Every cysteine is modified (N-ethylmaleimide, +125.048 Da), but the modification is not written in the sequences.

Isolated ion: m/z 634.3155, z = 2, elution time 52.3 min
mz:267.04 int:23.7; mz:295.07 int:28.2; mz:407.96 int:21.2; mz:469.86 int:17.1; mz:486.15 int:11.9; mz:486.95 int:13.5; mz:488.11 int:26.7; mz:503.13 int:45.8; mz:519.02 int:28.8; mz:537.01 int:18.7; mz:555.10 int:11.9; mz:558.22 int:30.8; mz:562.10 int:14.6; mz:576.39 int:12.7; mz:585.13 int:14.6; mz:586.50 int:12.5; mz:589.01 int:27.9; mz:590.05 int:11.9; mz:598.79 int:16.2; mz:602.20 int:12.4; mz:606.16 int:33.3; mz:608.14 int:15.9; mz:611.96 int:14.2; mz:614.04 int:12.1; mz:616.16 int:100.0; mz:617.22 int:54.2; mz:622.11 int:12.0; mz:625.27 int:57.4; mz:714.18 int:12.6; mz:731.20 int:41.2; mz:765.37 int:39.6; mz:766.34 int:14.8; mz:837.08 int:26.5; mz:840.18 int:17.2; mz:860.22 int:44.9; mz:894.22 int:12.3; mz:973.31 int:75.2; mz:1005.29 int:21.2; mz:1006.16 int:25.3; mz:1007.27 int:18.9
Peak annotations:
a2	267.04
b2	295.07
b3	407.96
y4-17	486.15
y4	503.13
b4-18	519.02
b4	537.01
a5	608.14
precursor-18(2+)	625.27
y6-17	714.18
y6	731.20
y7	860.22
b7	894.22
y8	973.31
Potential peptides:
  MYLEVEEINK | 99%
Molecular formula: C56H90N12O19S
Error: -0.1 ppm
Bonds covered: 5 of 9
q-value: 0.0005
Order not fixed by the main ion series: M1-Y2, V5-E6, I8-K10

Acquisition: Protease: trypsin. The instrument was Orbitrap Fusion Lumos, and the fragmentation method was CID. Low-resolution MS/MS; allow 0.5 m/z on fragment masses.